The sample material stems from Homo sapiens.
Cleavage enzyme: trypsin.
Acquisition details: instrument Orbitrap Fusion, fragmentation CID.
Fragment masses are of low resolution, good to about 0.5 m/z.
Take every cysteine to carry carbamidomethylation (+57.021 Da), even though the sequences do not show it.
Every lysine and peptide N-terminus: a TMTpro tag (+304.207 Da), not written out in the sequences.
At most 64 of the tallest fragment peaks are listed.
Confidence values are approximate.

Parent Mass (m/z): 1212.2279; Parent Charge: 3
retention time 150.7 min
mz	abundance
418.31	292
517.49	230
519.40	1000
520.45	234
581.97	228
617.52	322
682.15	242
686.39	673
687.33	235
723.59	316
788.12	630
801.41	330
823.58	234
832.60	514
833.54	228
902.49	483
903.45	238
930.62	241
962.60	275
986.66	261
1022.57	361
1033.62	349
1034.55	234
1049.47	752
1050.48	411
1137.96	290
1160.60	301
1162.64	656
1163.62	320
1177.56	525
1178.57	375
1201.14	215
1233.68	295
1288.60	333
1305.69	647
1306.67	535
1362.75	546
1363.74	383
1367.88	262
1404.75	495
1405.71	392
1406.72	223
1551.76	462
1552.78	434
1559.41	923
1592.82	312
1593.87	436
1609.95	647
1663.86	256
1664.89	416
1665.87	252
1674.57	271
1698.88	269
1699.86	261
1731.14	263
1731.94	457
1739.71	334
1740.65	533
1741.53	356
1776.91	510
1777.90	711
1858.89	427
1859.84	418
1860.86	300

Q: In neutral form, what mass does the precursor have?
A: 3633.662 Da; that is (m/z − 1.00728) times 3.

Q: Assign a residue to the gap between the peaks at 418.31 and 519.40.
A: The gap equals 101.09 and corresponds to threonine (T), which has a residue mass of 101.05.

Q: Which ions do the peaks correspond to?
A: b1 418.31; b7^2 517.49; b2 519.40; b2 13C 520.45; b8^2 581.97; y5 686.39; y5 13C 687.33; y6 801.41; y7 902.49; y7 13C 903.45; b6 962.60; y15^2 986.66; b7 1033.62; b7 13C 1034.55; y8 1049.47; y8 13C 1050.48; b8 1162.64; b8 13C 1163.62; y9 1177.56; y9 13C 1178.57; b9 1233.68; y10 1305.69; y10 13C 1306.67; b10 1362.75; b10 13C 1363.74; y11 1404.75; y11 13C 1405.71; y12 1551.76; y12 13C 1552.78; b12 1592.82; b13 1663.86; y13 1698.88; y13 13C 1699.86; b27^2 1731.14; b14 1776.91; y14 1858.89; y14 13C 1859.84

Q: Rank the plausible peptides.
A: LTPGCEAEAETEAICFFVQQFTDMEHNR
Match confidence: very strong

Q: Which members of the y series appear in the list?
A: y5, y6, y7, y8, y9, y10, y11, y12, y13, y14 and y15.